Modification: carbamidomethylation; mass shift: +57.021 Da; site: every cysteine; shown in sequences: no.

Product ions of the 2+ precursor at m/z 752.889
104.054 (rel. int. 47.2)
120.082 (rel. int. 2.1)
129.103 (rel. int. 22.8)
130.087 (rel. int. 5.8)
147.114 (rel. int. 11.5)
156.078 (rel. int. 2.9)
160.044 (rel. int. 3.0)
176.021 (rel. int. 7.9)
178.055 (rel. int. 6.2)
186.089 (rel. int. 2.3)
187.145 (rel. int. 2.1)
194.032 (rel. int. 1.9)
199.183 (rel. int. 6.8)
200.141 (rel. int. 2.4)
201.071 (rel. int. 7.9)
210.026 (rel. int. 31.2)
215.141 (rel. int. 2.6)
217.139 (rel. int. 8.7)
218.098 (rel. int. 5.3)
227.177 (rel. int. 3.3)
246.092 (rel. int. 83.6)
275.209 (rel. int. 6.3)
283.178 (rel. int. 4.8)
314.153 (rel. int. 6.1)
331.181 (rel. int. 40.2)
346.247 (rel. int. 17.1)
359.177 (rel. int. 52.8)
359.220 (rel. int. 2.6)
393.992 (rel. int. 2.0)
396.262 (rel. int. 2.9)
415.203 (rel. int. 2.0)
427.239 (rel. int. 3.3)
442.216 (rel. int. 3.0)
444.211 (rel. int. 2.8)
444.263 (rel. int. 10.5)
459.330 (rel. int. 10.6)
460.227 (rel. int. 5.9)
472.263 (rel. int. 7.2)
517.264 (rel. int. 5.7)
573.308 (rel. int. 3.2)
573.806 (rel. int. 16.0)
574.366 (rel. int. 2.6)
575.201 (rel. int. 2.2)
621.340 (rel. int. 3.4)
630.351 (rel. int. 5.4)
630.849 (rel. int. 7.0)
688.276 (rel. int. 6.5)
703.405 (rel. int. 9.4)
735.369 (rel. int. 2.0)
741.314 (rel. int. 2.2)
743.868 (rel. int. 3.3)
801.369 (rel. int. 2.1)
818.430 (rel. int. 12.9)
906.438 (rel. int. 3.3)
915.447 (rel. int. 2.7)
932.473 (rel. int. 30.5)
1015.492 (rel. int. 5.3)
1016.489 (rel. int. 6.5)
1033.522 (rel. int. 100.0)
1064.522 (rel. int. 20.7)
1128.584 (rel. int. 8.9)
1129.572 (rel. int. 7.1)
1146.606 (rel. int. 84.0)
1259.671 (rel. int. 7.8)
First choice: GGMILTNDEDLAKK - tentative / GGMILTNDEDIAKK - tentative
Observed mass: 1503.763 Da
Annotated peaks (best match): 104.054 imm(M); 129.103 y1-H2O; 130.087 y1-NH3; 147.114 y1; 187.145 int(LT-CO); 199.183 int(IL-CO); 200.141 int(AK); 215.141 int(LT); 218.098 a3; 227.177 int(IL); 246.092 b3; 275.209 y2; 331.181 a4; 346.247 y3; 359.177 b4; 444.211 int(LTND); 444.263 a5; 459.330 y4; 472.263 b5; 517.264 y9²⁺; 573.308 b6; 573.806 y10²⁺; 621.340 y11-H2O²⁺; 630.351 y11²⁺; 630.849 y11²⁺ 13C; 703.405 y6; 818.430 y7; 915.447 y8-NH3; 932.473 y8; 1016.489 y9-NH3; 1033.522 y9; 1129.572 y10-NH3; 1146.606 y10

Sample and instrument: Enzyme: trypsin. Data were collected on Q Exactive.